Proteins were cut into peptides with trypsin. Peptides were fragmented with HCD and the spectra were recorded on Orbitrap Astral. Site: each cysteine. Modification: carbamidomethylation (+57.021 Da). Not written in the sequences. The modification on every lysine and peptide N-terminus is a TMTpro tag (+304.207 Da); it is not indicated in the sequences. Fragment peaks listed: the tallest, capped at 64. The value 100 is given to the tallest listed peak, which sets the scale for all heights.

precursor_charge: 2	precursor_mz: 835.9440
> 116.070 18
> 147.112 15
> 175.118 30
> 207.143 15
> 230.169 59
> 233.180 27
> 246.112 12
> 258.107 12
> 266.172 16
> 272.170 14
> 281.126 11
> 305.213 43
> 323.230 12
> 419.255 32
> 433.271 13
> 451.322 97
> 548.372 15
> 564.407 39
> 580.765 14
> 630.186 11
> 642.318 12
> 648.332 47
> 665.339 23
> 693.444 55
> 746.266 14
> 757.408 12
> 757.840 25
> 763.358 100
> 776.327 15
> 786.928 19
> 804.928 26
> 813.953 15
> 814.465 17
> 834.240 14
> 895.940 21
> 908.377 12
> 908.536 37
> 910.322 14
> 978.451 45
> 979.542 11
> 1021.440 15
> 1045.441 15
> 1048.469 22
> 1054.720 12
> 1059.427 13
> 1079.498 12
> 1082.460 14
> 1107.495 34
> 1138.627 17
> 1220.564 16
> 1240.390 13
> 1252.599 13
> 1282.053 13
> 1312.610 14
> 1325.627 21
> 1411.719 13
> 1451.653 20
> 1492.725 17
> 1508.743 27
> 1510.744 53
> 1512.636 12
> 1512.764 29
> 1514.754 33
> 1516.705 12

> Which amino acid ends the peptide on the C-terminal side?
Lysine, K.

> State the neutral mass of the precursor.
It comes to 1669.873 Da, via (m/z − 1.00728) × 2.

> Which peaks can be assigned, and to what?
y1 +K at 451.32, y2 +I at 564.41, y3 +E at 693.44, y6 +SGA at 908.54, b1 +N at 419.26, b3 +ND at 648.33, b4 +D at 763.36, b7 +SGA at 978.45, b8 +E at 1107.50, b9 +I at 1220.56, a8 at 1079.50, GAE internal at 258.11, tag ion at 305.21

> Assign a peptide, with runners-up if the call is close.
NNDDSGAEIK 0.99